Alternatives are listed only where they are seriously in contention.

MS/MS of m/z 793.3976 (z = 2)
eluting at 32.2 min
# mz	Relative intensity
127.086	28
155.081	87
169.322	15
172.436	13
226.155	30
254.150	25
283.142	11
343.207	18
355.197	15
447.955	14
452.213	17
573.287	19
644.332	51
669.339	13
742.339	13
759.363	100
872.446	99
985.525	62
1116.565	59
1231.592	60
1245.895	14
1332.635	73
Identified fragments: a2 = 127.086 | b2 = 155.081 | a3 = 226.155 | b3 = 254.150 | y3 = 343.207 | b4 = 355.197 | b5-18 = 452.213 | y6 = 644.332 | y7-17 = 742.339 | y7 = 759.363 | y8 = 872.446 | y9 = 985.525 | y10 = 1116.565 | y11 = 1231.592 | y12 = 1332.635
Peptide candidates:
1. GPVTDMLIDATEPAR (0.99)
Formula: C67H112N18O24S; Theoretical neutral mass: 1584.7818 Da; Precursor mass error: -0.7 ppm; Protein match: Uncharacterized protein (CPZ25_000625, A0A4P9C3F6); Residues: 389-403; Residues the ladder does not order: G1-P2, A10-E12, P13-R15

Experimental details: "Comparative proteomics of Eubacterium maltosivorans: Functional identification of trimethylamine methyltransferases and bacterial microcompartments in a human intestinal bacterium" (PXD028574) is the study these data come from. Sample origin: Eubacterium maltosivorans. Conditions of this sample: material: cells; medium: basal medium with 2.5 g/L peptone and 2.5 g/L yeast extract; treatment: carnitine; dose: 20 mM; time: late exponential phase. Digested with trypsin. Instrument = Orbitrap Exploris 480; fragmentation = HCD.